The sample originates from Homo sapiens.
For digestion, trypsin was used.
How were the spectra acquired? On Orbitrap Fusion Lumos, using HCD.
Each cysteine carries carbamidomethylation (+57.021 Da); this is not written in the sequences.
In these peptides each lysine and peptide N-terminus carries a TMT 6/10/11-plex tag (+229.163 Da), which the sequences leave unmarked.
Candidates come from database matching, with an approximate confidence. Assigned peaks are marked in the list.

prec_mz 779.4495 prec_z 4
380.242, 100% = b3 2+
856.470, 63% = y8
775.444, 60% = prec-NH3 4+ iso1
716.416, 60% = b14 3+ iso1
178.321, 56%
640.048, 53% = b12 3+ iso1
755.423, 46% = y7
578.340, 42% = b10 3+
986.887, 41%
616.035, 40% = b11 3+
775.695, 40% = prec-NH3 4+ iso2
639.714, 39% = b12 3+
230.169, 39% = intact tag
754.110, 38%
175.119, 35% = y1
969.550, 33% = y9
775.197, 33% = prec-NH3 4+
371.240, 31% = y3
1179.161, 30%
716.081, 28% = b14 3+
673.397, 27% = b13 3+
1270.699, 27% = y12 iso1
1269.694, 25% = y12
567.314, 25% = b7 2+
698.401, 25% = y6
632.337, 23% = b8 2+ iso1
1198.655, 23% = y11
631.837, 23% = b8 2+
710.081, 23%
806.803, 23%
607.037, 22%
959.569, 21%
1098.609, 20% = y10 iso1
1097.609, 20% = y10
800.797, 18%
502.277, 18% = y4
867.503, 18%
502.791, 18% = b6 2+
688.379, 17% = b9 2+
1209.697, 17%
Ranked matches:
  KGDSSAEELKLATQLTGPVMPVR	secure
Mods: only the fixed ones
Formula: C128[13C]12H239N32[15N]3O41S
Share of listed intensity explained: 77%
Bonds covered: 16 of 22
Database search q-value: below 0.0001
Protein's organism: Homo sapiens
Measured neutral mass: 3113.769 Da
Residues whose order the peaks leave open: K1-D3, S4-A6, P18-V19, P21-V22